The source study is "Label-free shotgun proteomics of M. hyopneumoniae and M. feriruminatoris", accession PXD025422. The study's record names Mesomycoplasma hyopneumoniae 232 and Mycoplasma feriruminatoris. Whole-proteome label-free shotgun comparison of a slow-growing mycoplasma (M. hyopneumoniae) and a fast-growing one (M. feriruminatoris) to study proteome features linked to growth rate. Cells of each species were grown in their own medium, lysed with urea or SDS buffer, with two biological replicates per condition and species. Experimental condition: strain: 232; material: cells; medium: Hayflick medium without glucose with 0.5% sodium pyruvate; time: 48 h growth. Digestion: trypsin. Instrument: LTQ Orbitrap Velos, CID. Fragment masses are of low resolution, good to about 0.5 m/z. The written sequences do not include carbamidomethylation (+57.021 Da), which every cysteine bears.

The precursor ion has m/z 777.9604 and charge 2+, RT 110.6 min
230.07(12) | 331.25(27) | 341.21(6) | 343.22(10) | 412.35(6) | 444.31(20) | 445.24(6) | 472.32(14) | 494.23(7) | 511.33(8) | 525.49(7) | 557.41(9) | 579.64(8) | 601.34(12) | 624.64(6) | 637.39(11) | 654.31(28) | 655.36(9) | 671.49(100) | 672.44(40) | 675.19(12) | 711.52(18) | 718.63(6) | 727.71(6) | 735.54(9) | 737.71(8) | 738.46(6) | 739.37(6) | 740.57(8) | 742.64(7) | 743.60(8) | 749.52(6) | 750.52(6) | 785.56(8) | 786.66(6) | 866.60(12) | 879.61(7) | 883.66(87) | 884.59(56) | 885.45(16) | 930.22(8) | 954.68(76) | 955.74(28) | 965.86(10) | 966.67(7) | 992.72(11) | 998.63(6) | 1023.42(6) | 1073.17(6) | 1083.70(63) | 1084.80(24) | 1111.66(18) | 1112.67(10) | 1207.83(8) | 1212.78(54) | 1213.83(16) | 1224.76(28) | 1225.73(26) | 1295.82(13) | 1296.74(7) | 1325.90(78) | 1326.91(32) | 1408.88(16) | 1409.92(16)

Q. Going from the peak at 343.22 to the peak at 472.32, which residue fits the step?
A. Delta = 129.10; match: glutamate (E) (residue mass 129.04).

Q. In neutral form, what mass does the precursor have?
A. The neutral mass is 1553.906 Da, from (m/z − 1.00728) × 2.

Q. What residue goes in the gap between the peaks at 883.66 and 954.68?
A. Between the peaks lies a gap of 71.02, matching alanine (A), for which the residue mass is 71.04.

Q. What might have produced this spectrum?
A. TQLEEALVNIIALK 0.99

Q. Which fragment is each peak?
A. 331.25 y3 +ALK, 557.41 y5 +II, 671.49 y6 +N, 883.66 y8 +LV, 954.68 y9 +A, 1083.70 y10 +E, 1212.78 y11 +E, 1325.90 y12 +L, 727.71 y13²⁺ +Q, 230.07 b2 +TQ, 343.22 b3 +L, 472.32 b4 +E, 601.34 b5 +E, 785.56 b7 +AL, 998.63 b9 +VN, 1111.66 b10 +I, 1224.76 b11 +I, 1295.82 b12 +A, 1408.88 b13 +L, 718.63 y13-H2O²⁺, 654.31 b6-H2O, 444.31 y4 or a4, 866.60 y8-NH3 or b8-H2O, 955.74 y9 isotope, 1084.80 y10 isotope, 1112.67 b10 isotope, 1213.83 y11 isotope, 1225.73 b11 isotope, 1296.74 b12 isotope, 1326.91 y12 isotope, 1409.92 b13 isotope